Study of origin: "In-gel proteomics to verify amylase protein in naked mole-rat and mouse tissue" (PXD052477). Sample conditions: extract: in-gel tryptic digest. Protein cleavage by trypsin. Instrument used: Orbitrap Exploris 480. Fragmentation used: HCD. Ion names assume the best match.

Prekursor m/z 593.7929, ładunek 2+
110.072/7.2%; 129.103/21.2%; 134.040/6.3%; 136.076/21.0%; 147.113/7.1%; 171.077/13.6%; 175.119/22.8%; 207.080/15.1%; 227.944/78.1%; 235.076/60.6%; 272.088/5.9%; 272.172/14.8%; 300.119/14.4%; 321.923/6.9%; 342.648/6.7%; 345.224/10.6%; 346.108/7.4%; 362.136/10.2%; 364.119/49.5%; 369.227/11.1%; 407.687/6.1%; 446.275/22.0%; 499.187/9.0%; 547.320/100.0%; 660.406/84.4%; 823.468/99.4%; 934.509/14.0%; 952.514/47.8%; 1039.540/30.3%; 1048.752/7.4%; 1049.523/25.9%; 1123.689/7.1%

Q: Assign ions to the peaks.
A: y1 175.12 | y3 345.22 | y4 446.28 | y5 547.32 | y6 660.41 | y7 823.47 | y8 952.51 | y9 1039.54 | b2 235.08 | b3 364.12 | y8-H2O 934.51 | b2-CH4SO 171.08 | b3-CH4SO 300.12 | b3-H2O 346.11 | a2 207.08 | Y immonium 136.08

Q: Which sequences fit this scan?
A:
- M[Oxidation]SEYITTAVR (confidence 99%)

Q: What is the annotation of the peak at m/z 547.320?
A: The m/z 547.320 peak is y5, meaning the last 5 residues (TTAVR), charge 1+.

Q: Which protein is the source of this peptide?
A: RUN domain-containing protein 3A (Rundc3a, A0AAX6PTM4, Heterocephalus glaber), residues 138 to 147; it is shared, with other genes numbering 1.

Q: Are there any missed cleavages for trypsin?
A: The peptide contains none.